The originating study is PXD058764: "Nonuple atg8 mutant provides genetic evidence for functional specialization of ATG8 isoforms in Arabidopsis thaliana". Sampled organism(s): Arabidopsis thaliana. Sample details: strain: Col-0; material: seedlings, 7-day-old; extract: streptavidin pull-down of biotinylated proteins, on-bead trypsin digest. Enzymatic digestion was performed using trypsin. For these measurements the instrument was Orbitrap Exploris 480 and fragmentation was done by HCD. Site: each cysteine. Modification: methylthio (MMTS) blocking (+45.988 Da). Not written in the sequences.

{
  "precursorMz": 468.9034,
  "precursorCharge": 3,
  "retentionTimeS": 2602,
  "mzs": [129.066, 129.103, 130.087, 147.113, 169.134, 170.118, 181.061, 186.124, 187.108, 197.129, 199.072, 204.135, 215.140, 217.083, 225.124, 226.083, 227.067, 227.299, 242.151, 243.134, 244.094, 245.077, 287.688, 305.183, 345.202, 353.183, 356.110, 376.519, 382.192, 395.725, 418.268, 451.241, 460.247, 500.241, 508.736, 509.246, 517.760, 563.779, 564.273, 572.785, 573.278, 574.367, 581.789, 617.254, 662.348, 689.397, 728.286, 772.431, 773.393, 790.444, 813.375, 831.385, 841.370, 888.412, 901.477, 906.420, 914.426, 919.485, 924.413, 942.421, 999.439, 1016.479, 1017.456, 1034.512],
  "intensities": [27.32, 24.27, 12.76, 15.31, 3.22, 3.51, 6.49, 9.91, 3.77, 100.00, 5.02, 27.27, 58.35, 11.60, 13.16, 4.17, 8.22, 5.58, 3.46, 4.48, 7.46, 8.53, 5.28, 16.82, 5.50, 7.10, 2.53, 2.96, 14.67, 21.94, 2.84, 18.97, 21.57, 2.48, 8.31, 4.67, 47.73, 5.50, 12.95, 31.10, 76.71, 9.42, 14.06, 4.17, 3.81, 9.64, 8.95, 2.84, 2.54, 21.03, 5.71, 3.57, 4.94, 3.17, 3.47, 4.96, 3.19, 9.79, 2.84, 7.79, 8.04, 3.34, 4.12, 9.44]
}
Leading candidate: EIQDETDRITGK
Posterior probability: 99%
Other contenders: none close
Modifications: none
Calculated mass: 1403.6892 Da
Error: -0.6 ppm
Bonds covered: 10 of 11
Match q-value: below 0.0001
Precursor neutral mass: 1403.688 Da
Order not shown by the fragments: E1-I2
Peak annotations: 129.103 = y1-H2O, 130.087 = y1-NH3, 147.113 = y1, 186.124 = y2-H2O, 187.108 = y2-NH3, 199.072 = internal TD-H2O, 204.135 = y2, 215.140 = a2, 217.083 = internal TD, 225.124 = b2-H2O, 227.067 = internal DE-H2O, 242.151 = internal IQ, 243.134 = b2, 244.094 = internal QD, 245.077 = internal DE, 287.688 = y5^2+, 305.183 = y3, 345.202 = y6^2+, 353.183 = b3-H2O, 395.725 = y7^2+, 418.268 = y4, 451.241 = y8-H2O^2+, 460.247 = y8^2+, 509.246 = y9-NH3^2+, 517.760 = y9^2+, 572.785 = y10-H2O^2+, 573.278 = y10-NH3^2+, 574.367 = y5, 581.789 = y10^2+, 689.397 = y6, 772.431 = y7-H2O, 790.444 = y7, 901.477 = y8-H2O, 919.485 = y8, 1034.512 = y9